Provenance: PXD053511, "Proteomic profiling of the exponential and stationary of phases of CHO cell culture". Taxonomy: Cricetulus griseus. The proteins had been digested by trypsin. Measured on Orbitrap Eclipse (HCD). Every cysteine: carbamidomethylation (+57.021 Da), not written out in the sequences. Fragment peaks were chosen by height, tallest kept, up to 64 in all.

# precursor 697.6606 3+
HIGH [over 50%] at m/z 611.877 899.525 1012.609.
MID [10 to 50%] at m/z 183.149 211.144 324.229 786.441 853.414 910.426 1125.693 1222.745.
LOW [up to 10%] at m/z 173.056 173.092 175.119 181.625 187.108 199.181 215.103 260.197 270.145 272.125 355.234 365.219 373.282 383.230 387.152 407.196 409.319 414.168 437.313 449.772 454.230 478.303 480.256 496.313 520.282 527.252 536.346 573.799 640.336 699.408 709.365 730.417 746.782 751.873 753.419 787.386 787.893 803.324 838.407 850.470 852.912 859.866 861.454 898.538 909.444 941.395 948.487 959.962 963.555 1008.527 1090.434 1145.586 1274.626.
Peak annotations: 173.056 b(2), 272.125 b(3), 387.152 b(4), 407.196 y(3), 520.282 y(4), 730.417 y(6), 751.873 y(12) 2+, 787.386 y(13) 2+, 787.893 y(13) 2+ isotope, 852.912 y(14) 2+, 853.414 y(14) 2+ isotope, 861.454 y(7), 910.426 y(15) 2+, 959.962 y(16) 2+, 1008.527 y(8), 1145.586 y(9), 1274.626 y(10)
Proposed peptide: GDVDMAEVEHFMPILMEK
Posterior probability: 90%
Other candidates: none
Theoretical neutral mass: 2089.9523 Da; Backbone bonds with an ion: 12 of 17; Precursor neutral mass: 2089.960 Da; Stretches of unproven order: G1-D2, E7-V8, P13-I14, M16-K18
Another precursor seems to contribute: TAPLLLSYYLIK [z=2] - 173.092 b(2), 260.197 y(2), 270.145 b(3), 373.282 y(3), 383.230 b(4), 496.313 b(5), 536.346 y(4), 699.408 y(5), 786.441 y(6), 899.525 y(7), 1012.609 y(8), 1125.693 y(9), 1222.745 y(10)